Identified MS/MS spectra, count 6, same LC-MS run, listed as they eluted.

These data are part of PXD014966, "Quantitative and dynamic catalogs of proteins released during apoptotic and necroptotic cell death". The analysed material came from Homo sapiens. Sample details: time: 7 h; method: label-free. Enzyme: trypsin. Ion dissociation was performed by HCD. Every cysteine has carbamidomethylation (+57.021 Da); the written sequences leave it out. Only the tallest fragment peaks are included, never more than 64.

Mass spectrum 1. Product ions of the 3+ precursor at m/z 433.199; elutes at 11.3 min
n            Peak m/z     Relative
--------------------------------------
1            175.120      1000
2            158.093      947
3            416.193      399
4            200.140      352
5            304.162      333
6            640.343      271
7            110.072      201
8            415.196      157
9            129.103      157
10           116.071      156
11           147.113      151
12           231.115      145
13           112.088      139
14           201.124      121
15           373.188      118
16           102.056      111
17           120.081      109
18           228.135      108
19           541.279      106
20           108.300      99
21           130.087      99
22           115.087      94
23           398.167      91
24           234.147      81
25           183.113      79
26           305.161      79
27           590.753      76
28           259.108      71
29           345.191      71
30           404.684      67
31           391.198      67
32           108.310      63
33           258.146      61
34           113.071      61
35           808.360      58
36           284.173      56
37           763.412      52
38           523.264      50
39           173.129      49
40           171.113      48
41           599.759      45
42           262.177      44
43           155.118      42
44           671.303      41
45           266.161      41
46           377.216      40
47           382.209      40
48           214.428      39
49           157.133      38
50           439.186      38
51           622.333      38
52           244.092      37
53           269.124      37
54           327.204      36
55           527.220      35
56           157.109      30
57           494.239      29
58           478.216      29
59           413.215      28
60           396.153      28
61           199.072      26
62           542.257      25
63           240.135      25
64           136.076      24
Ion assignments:
| m/z | ion |
|---|---|
| 147.113 | y1+ |
| 413.215 | y3+ |
| 542.257 | y4+ |
| 671.303 | y5+ |
| 808.360 | y6+ |
| 404.684 | y6++ |
| 478.216 | y7++ |
| 599.759 | y9++ |
| 129.103 | y1-H2O+ |
| 130.087 | y1-NH3+ |
| 258.146 | y2-H2O+ |
| 590.753 | y9-H2O++ |
| 201.124 | a2+ |
| 102.056 | imm. E |
| 110.072 | imm. H |
| 120.081 | imm. F |
Candidate sequences:
* VENFHEEHEK 99%
Elemental formula: C56H80N16O20; Precursor neutral mass: 1296.575 Da

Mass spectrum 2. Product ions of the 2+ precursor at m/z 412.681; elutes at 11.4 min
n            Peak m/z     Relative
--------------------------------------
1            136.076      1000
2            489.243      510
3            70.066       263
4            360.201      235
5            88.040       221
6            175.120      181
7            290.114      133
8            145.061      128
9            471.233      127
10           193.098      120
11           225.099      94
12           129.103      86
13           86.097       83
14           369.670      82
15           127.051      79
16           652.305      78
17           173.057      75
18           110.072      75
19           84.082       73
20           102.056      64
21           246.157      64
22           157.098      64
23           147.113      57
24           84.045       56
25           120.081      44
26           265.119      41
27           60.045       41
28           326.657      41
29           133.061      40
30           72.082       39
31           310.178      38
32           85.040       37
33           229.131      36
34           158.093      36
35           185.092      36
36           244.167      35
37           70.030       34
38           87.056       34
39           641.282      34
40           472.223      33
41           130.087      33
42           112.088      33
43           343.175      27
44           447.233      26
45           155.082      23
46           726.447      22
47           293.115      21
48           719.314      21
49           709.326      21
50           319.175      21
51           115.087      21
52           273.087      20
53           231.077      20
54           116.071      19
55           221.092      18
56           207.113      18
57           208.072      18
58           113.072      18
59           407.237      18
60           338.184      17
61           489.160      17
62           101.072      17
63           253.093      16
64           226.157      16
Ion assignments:
| m/z | ion |
|---|---|
| 175.120 | y1+ |
| 246.157 | y2+ |
| 360.201 | y3+ |
| 489.243 | y4+ |
| 652.305 | y5+ |
| 326.657 | y5++ |
| 709.326 | y6+ |
| 173.057 | b2+ |
| 158.093 | y1-NH3+ |
| 229.131 | y2-NH3+ |
| 343.175 | y3-NH3+ |
| 471.233 | y4-H2O+ |
| 88.040 | a1+ |
| 145.061 | a2+ |
| 193.098 | internal-GY-CO |
| 221.092 | internal-GY |
| 265.119 | internal-YE-CO |
| 293.115 | internal-YE |
| 84.045 | imm. E-H2O |
| 87.056 | imm. N |
| 102.056 | imm. E |
| 112.088 | imm. R-NH3 |
| 136.076 | imm. Y |
Candidate sequences:
* DGYENAR 99%
Elemental formula: C33H49N11O14; Precursor neutral mass: 823.347 Da

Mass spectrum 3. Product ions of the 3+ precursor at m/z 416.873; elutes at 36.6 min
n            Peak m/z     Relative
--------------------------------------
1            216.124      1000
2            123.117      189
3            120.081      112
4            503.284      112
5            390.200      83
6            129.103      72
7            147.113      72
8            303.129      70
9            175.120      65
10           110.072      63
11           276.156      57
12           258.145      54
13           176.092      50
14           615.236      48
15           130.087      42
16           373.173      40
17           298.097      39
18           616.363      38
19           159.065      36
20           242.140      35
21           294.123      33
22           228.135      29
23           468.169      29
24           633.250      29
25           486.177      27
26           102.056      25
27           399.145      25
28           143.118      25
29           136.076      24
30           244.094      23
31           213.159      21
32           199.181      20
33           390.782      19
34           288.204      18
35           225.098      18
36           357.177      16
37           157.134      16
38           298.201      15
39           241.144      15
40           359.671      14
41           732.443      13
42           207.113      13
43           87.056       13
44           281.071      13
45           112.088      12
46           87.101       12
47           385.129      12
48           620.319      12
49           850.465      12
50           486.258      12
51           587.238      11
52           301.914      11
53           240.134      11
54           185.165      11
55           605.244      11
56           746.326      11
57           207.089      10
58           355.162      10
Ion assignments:
| m/z | ion |
|---|---|
| 147.113 | y1+ |
| 276.156 | y2+ |
| 390.200 | y3+ |
| 503.284 | y4+ |
| 616.363 | y5+ |
| 850.465 | y7+ |
| 399.145 | b3+ |
| 486.177 | b4+ |
| 633.250 | b5+ |
| 746.326 | b6+ |
| 129.103 | y1-H2O+ |
| 130.087 | y1-NH3+ |
| 258.145 | y2-H2O+ |
| 373.173 | y3-NH3+ |
| 486.258 | y4-NH3+ |
| 468.169 | b4-H2O+ |
| 615.236 | b5-H2O+ |
| 357.177 | internal-INE |
| 385.129 | internal-CHS |
| 87.056 | imm. N |
| 102.056 | imm. E |
| 110.072 | imm. H |
| 120.081 | imm. F |
Candidate sequences:
* TCHSFIINEK 99%
Elemental formula: C54H85N15O17S; Precursor neutral mass: 1247.597 Da

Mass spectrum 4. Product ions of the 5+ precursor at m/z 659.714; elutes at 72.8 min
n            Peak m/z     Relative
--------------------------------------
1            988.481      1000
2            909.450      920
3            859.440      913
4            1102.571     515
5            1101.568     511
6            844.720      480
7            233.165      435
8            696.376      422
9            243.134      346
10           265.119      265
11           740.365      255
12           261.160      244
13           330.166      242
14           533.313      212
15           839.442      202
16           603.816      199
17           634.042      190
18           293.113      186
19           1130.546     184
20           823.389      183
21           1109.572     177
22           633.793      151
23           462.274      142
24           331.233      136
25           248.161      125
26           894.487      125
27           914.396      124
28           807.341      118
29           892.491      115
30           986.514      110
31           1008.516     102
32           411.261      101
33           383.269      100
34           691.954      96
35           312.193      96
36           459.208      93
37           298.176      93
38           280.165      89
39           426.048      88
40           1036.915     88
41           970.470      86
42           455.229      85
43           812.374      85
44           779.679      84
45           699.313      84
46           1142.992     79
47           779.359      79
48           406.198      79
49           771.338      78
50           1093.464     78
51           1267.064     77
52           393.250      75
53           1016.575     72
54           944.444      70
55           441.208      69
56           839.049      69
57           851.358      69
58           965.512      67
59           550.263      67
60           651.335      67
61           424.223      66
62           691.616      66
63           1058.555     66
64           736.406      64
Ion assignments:
| m/z | ion |
|---|---|
| 248.161 | y2+ |
| 1058.555 | y9+ |
| 812.374 | y20+++ |
| 844.720 | y21+++ |
| 261.160 | b2+ |
| 424.223 | b3+ |
| 233.165 | a2+ |
Candidate sequences:
* FLYEPLPVESHLDHCM(ox)HDHFNAEIVTK 90%
Elemental formula: C148H216N38O44S2; Precursor neutral mass: 3293.534 Da
Probably co-isolated: SEIEYYAMLAK/2 at m/z 659.32, with b3+ 330.166, y3+ 331.233, b4+ 459.208, y4+ 462.274, y5+ 533.313, y6+ 696.376, y7+ 859.440, y8+ 988.481, y9+ 1101.568

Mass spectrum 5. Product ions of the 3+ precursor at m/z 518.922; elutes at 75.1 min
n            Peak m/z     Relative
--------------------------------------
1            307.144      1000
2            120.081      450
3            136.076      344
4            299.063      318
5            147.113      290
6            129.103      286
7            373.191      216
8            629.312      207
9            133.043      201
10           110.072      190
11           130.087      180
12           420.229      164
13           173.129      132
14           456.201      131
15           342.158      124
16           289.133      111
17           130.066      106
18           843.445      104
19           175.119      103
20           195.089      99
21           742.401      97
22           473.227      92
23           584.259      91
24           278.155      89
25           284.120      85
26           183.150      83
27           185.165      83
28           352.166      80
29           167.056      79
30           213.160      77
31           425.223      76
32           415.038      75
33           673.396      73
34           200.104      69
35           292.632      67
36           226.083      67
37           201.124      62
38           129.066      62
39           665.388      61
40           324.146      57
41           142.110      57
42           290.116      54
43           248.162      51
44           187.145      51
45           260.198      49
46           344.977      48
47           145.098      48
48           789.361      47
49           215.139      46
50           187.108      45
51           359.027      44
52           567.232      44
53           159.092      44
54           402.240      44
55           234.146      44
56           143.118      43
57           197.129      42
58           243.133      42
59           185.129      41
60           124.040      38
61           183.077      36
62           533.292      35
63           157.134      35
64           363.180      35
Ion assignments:
| m/z | ion |
|---|---|
| 147.113 | y1+ |
| 278.155 | y2+ |
| 425.223 | y3+ |
| 629.312 | y5+ |
| 742.401 | y6+ |
| 843.445 | y7+ |
| 195.089 | b2+ |
| 342.158 | b3+ |
| 456.201 | b4+ |
| 584.259 | b5+ |
| 292.632 | b5++ |
| 129.103 | y1-H2O+ |
| 130.087 | y1-NH3+ |
| 324.146 | b3-H2O+ |
| 567.232 | b5-NH3+ |
| 284.120 | b5-NH3++ |
| 352.166 | internal-GFF |
| 110.072 | imm. H |
| 120.081 | imm. F |
Candidate sequences:
* HGFNQQTLGFFMK 99%
Elemental formula: C72H103N19O18S; Precursor neutral mass: 1553.744 Da

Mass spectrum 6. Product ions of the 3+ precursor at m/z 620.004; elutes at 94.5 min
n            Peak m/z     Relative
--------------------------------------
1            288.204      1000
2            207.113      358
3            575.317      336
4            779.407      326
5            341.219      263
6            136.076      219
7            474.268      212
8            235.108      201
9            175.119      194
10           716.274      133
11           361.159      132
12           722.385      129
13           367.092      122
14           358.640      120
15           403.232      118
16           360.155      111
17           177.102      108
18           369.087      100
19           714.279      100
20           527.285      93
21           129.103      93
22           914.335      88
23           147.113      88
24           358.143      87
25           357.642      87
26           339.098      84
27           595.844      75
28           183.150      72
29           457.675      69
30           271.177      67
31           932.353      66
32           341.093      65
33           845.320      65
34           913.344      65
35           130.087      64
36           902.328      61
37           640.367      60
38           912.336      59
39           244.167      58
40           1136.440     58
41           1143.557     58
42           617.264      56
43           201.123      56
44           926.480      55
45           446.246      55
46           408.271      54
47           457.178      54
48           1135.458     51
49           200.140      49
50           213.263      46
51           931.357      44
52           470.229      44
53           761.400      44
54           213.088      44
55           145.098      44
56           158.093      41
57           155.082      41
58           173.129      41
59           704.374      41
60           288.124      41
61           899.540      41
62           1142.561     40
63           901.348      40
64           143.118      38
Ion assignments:
| m/z | ion |
|---|---|
| 147.113 | y1+ |
| 244.167 | y2+ |
| 341.219 | y3+ |
| 527.285 | y5+ |
| 640.367 | y6+ |
| 595.844 | y12++ |
| 470.229 | b5+ |
| 129.103 | y1-H2O+ |
| 130.087 | y1-NH3+ |
Candidate sequences:
* DSGPLPTPPGVSLLGEPPK 90%
Elemental formula: C84H136N20O27; Precursor neutral mass: 1856.990 Da